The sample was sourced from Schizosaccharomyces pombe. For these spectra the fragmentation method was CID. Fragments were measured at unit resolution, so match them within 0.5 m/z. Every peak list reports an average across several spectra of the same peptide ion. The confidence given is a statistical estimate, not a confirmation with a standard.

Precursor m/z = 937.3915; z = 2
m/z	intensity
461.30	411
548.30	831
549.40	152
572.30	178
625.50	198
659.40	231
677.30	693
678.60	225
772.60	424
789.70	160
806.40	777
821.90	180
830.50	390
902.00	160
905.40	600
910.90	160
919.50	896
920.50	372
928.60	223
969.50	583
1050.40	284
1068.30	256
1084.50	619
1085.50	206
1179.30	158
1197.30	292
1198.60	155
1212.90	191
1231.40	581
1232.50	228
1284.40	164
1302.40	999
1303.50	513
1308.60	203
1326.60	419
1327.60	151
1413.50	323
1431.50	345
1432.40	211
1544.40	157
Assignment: TIDLEAM[+15.9949]DYEESGNDR
How sure: 0.99
Modified residues: oxidation on M7; Chemical formula: C75H116N20O34S
Matched peaks: 1302.40 [y_11] | 548.30 [y_5] | 806.40 [y_7] | 677.30 [y_6] | 1084.50 [y_9] | 905.40 [b_8] | 969.50 [y_8] | 1231.40 [y_10] | 1303.50 [y_11 M+1] | 1326.60 [b_11] | 461.30 [y_4] | 830.50 [y_14++] | 1431.50 [y_12] | 1413.50 [b_12] | 1197.30 [b_10] | 1050.40 [b_9-H2O] | 1068.30 [b_9] | 659.40 [y_6-H2O] | 1232.50 [y_10 M+1] | 928.60 [prec-H2O++] | 1432.40 [y_12 M+1] | 1085.50 [y_9 M+1] | 1308.60 [b_11-H2O] | 625.50 [b_6-H2O] | 572.30 [b_5] | 1284.40 [y_11-H2O] | 1179.30 [b_10-H2O] | 1544.40 [y_13] | 549.40 [y_5 M+1] | 1327.60 [b_11 M+1]